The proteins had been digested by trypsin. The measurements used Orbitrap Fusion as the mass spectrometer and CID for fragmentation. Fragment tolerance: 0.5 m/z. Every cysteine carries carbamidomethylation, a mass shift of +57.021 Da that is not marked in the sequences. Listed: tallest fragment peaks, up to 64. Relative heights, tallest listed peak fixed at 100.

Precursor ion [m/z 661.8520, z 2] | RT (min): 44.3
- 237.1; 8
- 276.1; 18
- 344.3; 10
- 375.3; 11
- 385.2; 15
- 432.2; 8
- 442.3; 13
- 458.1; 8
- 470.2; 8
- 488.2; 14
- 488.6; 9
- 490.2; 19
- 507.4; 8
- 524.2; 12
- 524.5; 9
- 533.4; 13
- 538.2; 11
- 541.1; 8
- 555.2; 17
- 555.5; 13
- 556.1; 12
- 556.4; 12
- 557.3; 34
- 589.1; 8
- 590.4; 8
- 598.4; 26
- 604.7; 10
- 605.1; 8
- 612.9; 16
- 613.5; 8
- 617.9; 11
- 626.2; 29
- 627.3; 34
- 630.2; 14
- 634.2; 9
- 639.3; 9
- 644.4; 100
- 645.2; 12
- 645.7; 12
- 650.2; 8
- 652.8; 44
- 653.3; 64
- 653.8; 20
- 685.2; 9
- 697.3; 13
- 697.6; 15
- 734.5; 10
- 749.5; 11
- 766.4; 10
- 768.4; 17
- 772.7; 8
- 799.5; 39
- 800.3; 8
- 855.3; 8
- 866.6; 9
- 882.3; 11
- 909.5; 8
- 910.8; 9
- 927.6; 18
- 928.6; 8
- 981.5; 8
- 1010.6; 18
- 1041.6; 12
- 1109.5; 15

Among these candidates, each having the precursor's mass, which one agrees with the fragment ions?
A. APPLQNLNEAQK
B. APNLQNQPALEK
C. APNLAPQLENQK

B, i.e. APNLQNQPALEK. b and y ion matches: 4 for A, 8 for B and 2 for C.

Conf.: 0.99
Matched peaks: [(276.1, "y2"), (557.3, "y5"), (799.5, "y7"), (927.6, "y8"), (524.2, "b5"), (766.4, "b7"), (442.3, "y4-H2O"), (909.5, "y8-H2O"), (507.4, "b5-NH3"), (653.3, "parent-H2O^2+"), (800.3, "y7 13C"), (928.6, "y8 13C")]